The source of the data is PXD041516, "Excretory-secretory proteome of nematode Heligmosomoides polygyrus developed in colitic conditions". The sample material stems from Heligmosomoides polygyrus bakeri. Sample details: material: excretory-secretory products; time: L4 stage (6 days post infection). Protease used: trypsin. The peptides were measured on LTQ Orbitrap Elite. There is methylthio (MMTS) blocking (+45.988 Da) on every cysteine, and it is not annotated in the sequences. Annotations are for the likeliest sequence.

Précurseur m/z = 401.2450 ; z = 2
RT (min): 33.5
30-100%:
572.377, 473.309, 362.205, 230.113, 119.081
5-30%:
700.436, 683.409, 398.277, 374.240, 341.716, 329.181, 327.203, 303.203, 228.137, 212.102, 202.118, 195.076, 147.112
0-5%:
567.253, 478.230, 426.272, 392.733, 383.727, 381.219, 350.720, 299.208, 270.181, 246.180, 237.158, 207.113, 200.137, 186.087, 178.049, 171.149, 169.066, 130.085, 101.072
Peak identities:
mz,ion
147.112,y1
246.180,y2
303.203,y3
374.240,y4
473.309,y5
237.158,y5^2
572.377,y6
700.436,y7
350.720,y7^2
230.113,b2
329.181,b3
130.085,y1-NH3
683.409,y7-NH3
212.102,b2-H2O
202.118,a2
392.733,p-NH3^2
270.181,int(VVA)
327.203,int(QVV)
101.072,immonium Q
Candidate: TQVVAGVK
How sure: high, 99%
Competing matches: -
Modifications: none
Formula: C35H64N10O11
Precursor error: -0.2 ppm
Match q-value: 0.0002
Precursor neutral mass: 800.475 Da
Order not fixed by the main ion series: none